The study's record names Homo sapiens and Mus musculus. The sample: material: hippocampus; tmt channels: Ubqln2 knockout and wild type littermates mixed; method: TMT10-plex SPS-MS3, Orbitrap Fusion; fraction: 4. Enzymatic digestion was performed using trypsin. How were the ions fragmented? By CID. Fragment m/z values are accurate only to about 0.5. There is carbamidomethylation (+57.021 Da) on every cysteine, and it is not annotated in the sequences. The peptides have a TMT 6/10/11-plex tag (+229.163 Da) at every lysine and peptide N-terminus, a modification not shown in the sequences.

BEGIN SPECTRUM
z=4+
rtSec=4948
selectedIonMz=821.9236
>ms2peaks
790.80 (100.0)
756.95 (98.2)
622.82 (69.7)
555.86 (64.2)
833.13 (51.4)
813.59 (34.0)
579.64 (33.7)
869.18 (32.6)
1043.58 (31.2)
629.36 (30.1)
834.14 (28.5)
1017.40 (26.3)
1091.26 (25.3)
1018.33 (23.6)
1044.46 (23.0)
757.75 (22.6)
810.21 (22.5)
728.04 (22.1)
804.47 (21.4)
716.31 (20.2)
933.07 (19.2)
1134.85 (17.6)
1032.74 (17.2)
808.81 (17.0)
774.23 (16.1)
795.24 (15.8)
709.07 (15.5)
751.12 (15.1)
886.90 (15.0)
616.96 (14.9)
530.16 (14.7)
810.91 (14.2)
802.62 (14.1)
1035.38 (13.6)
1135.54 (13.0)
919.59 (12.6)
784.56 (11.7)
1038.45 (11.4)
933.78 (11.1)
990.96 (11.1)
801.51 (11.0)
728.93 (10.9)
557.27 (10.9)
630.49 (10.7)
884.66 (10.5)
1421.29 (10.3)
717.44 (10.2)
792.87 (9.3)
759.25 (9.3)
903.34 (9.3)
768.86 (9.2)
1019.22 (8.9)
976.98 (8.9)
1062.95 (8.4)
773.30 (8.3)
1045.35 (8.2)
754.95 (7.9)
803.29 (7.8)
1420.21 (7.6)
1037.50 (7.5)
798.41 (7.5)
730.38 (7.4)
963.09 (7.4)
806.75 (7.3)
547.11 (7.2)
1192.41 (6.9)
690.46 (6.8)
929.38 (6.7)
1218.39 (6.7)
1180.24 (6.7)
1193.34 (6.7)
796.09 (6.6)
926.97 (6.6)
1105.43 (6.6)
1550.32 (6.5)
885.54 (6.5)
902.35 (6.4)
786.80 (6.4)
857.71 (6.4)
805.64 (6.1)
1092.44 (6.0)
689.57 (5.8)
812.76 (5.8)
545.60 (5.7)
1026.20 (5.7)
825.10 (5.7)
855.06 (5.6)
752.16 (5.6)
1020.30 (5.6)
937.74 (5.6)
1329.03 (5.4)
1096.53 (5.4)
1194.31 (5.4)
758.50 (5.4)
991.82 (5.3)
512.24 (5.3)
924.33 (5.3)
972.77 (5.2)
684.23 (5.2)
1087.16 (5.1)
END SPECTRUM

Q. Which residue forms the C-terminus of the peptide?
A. R (arginine).

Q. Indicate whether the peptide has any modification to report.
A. No.

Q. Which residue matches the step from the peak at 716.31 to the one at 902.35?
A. They sit 186.04 apart, and that matches tryptophan (W) (residue mass 186.08).

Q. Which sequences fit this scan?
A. QATVSWDSGGSDEAPPKPSRPGYPSPR, 99%

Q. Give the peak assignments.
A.
* 512.24 = b3-H2O
* 530.16 = b3
* 555.86 = y13³⁺
* 557.27 = y10²⁺
* 579.64 = y14³⁺
* 629.36 = b4
* 630.49 = b4+i
* 716.31 = b5
* 717.44 = b5+i
* 756.95 = y20³⁺
* 773.30 = y7
* 784.56 = y12²⁺
* 795.24 = y21³⁺
* 810.91 = b14²⁺
* 833.13 = y13²⁺
* 902.35 = b6
* 929.38 = y8
* 933.07 = y15²⁺
* 990.96 = y16²⁺
* 1017.40 = b7
* 1062.95 = y18²⁺
* 1091.26 = y19²⁺
* 1096.53 = y10-NH3
* 1135.54 = b18²⁺
* 1218.39 = b10